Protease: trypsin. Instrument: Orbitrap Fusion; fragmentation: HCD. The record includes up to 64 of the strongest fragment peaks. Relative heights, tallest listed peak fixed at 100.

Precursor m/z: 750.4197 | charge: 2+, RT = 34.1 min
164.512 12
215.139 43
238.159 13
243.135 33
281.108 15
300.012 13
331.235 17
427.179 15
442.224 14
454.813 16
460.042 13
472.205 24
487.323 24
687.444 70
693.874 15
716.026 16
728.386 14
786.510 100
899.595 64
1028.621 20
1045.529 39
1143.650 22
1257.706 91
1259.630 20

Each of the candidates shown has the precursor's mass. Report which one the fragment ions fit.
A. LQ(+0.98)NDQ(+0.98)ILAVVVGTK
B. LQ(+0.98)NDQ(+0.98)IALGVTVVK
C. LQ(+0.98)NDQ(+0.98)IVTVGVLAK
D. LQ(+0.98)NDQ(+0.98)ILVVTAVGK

Answer: C

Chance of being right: 95%
Fragment annotation:
a2	215.14
b2	243.14
y3	331.24
b4	472.21
y5	487.32
y7	687.44
y13++	693.87
y8	786.51
y9	899.60
y11	1143.65
y12	1257.71